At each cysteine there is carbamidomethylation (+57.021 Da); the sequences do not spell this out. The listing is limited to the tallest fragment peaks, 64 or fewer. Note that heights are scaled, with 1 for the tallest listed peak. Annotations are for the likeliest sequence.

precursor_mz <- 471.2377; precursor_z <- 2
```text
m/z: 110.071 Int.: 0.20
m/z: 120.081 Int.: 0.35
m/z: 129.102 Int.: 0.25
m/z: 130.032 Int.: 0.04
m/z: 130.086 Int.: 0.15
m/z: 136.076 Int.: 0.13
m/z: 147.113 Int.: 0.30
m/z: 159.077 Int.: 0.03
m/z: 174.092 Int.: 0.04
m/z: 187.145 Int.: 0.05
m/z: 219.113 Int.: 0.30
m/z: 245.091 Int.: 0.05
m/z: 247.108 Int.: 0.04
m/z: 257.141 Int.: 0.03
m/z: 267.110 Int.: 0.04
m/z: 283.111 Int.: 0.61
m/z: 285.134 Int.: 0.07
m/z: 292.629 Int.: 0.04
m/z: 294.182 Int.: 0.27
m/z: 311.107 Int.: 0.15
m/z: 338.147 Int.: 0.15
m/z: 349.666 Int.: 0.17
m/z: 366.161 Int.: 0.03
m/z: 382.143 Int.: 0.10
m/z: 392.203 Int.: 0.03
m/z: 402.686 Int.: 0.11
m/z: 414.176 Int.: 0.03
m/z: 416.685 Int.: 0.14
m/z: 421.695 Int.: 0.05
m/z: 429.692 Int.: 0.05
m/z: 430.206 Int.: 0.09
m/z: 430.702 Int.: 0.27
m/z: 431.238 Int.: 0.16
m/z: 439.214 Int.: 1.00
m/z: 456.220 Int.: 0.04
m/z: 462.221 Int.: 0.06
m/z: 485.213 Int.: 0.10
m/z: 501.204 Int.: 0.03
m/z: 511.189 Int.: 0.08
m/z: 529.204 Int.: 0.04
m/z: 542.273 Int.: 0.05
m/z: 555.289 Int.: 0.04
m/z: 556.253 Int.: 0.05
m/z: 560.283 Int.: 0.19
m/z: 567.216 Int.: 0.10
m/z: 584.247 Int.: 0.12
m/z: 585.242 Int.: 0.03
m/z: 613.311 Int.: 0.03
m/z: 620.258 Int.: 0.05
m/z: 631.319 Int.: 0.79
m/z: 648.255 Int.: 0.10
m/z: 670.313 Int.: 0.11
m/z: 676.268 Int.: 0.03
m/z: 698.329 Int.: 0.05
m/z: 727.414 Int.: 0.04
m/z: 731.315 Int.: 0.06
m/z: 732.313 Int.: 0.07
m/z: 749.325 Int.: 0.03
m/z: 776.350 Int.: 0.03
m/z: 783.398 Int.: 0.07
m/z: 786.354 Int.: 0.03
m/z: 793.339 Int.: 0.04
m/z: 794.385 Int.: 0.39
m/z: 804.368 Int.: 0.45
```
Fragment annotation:
147.11 y_1 +K
456.22 y_4 +HGD
555.29 y_5 +V
670.31 y_6 +D
783.40 y_7 +L
392.20 y_7 2+
159.08 b_2 +GT
129.10 y_1-H2O
130.09 y_1-NH3
110.07 imm(H)
Possible identities:
1. GTLDVHGDK (0.90)
Modified residues: none
Chemical formula: C39H64N12O15
Calculated monoisotopic mass: 940.4614 Da
Matched intensity: 14%
Backbone bonds with an ion: 5 of 8
Precursor neutral mass: 940.461 Da
Likely also present: M(ox)YAEHFK/2 at m/z 471.21, with y_2 294.18, b_2 311.11, b_3 382.14, y_3 431.24, b_4 511.19, y_4 560.28, y_5 631.32, y_6 794.39

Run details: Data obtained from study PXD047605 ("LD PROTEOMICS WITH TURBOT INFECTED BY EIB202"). Origin (species): Scophthalmus maximus. Conditions of this sample: material: liver lipid droplets; time: 48 hours post-injection; treatment: PBS injection (control). Cleavage enzyme: trypsin. Acquisition details: instrument Q Exactive HF, fragmentation HCD.